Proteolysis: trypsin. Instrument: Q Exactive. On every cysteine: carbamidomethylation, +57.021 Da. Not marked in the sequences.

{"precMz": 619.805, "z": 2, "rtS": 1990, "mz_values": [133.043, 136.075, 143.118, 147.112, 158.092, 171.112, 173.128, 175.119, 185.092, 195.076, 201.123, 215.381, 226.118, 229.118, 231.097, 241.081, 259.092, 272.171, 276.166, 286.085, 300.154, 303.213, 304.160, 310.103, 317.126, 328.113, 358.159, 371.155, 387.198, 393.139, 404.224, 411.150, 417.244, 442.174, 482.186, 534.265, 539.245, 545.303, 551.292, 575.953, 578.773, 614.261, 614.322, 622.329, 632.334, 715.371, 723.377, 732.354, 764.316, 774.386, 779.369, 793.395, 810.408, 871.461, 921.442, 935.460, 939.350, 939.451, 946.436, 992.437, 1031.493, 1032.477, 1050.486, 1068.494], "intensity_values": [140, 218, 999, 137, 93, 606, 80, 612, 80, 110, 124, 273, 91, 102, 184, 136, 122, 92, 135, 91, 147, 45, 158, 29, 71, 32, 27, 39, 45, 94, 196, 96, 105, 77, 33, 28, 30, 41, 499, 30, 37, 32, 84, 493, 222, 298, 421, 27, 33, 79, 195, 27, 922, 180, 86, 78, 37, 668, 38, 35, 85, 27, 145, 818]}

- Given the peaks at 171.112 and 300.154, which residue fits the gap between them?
  The two peaks differ by 129.042; this matches glutamate (E), residue mass 129.043.

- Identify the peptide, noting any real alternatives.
  AVEESTAFQTR
Reliability: near certain

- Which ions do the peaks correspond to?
  143.118 a2; 810.408 y7; 1068.494 y9; 939.451 y8; 175.119 y1; 171.112 b2; 551.292 y4; 622.329 y5; 723.377 y6; 404.224 y3; 231.097 int EE-CO; 300.154 b3; 1050.486 y9-H2O; 241.081 int EE-H2O; 276.166 y2; 201.123 int VE-CO; 259.092 int EE; 229.118 int VE; 158.092 y1-NH3; 921.442 y8-H2O; 387.198 y3-NH3; 534.265 y4-NH3; 358.159 int VEE

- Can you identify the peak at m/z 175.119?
  Assignment for m/z 175.119: y1, i.e. the last residue (R), charge 1+.

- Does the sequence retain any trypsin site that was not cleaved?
  None present.

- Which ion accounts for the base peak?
  m/z 143.118 represents a2, namely the first 2 residues (AV), charge 1+, minus CO.

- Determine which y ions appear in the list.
  y1, y2, y3, y4, y5, y6, y7, y8 and y9.